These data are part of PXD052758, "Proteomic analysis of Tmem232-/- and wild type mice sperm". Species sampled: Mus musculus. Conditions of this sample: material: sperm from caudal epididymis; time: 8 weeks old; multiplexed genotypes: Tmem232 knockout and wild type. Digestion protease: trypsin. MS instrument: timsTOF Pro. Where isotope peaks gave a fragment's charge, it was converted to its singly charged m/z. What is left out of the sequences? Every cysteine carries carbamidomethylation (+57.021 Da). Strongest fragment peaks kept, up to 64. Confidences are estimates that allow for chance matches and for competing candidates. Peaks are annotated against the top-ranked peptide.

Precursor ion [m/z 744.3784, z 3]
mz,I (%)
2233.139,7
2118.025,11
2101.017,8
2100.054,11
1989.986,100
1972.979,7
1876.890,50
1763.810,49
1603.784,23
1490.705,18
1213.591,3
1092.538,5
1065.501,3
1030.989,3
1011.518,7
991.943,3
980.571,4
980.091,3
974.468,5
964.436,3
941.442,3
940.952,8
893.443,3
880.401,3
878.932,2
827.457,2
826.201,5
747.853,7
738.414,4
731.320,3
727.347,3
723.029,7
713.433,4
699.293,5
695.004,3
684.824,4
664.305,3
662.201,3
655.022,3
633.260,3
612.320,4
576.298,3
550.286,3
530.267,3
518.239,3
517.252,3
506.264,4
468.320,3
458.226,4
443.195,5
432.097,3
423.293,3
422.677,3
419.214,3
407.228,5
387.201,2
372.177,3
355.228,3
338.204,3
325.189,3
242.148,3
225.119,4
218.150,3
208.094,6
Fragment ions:
550.286,y(9)²⁺
1490.705,y(12) +MEM
1603.784,y(13) +L
1763.810,y(14) +C
1876.890,y(15) +L
1989.986,y(16) +L
2118.025,y(17) +Q
242.148,b(2) +IQ
355.228,b(3) +L
468.320,b(4) +L
1213.591,y(10)-NH3
1972.979,y(16)-NH3
2100.054,y(17)-H2O
2101.017,y(17)-NH3
225.119,b(2)-NH3
338.204,b(3)-NH3
Proposed peptide: IQLLCLMEMTFTRPANHR
Posterior probability: 90%
Modified residues: only the fixed ones; Formula: C96H159N29O26S3; Error: -1.8 ppm; Bonds covered: 7 of 17; Protein match: 26S proteasome non-ATPase regulatory subunit 13 (Psmd13, Q9WVJ2); Residues: 272-289; Protein's organism: Mus musculus; Measured neutral mass: 2230.113 Da